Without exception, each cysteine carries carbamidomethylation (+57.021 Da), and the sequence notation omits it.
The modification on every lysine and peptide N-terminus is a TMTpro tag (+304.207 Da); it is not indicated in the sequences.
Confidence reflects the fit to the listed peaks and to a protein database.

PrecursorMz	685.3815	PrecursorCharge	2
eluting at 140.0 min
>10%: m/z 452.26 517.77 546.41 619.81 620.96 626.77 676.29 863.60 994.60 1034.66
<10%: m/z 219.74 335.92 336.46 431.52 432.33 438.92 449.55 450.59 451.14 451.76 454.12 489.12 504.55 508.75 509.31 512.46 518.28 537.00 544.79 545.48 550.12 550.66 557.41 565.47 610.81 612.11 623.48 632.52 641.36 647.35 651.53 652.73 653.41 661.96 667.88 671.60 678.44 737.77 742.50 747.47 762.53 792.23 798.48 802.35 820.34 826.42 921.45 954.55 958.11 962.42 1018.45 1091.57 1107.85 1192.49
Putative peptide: SDALETLGFL
Match confidence: 90%
PTMs: only the fixed ones | Chemical formula: C56[13C]7H101N11[15N]2O20 | Calculated monoisotopic mass: 1368.7461 Da | Precursor error: +1.7 ppm | Cleavages seen: 5 of 9 | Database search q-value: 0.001 | Protein match: Heterogeneous nuclear ribonucleoprotein L (Hnrnpl, Q8R081) | Protein positions: 550-559 | Neutral mass: 1368.748 Da | Termini: one end was not made by the enzyme | Residues the ladder does not order: S1-D2, A3-E5, F9-L10
Fragment annotation: y3 at 335.92, y8 at 863.60, b5 at 820.34, b6 at 921.45, b7 at 1034.66, b8 at 1091.57, b2-H2O at 489.12, b5-H2O at 802.35, prec-H2O++ at 676.29

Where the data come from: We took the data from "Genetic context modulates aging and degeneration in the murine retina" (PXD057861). Sample species: Mus musculus. Sample details: material: retina; mixed conditions: nine mouse strains at 4, 12 and 18 months, both sexes, plus pooled carrier channel. Digestion was done with trypsin. Which instrument and fragmentation? Orbitrap Eclipse and CID. Expect fragment mass errors of up to 0.5 m/z.